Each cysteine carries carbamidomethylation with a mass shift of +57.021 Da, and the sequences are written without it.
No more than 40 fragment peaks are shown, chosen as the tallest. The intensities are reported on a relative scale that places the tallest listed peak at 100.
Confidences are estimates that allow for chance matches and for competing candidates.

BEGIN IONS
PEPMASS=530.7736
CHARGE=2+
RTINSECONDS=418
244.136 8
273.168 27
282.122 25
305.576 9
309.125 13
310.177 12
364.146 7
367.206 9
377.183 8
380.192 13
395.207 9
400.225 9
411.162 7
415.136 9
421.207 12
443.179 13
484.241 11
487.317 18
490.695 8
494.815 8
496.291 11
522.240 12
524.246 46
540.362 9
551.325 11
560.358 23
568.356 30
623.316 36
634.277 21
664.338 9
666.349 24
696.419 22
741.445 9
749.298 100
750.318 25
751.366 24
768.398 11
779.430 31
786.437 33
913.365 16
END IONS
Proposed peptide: SGHIEVQYK [very high, 99%]
Chemical formula: C47H73N13O15
Bond coverage: 5 of 8
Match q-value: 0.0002
Residues the ladder does not order: S1-H3, Y8-K9
Assigned peaks: 524.246 -> b5, 623.316 -> b6, 779.430 -> y6, 282.122 -> b3, 666.349 -> y5, 751.366 -> b7, 380.192 -> int. HIE, 421.207 -> y3-NH3, 310.177 -> y2, 395.207 -> b4, 367.206 -> a4

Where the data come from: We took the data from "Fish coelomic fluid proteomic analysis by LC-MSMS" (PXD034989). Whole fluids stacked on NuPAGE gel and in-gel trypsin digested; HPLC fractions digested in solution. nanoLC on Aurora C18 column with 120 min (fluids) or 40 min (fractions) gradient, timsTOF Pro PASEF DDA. Protease for the digest: trypsin. Spectra from timsTOF Pro.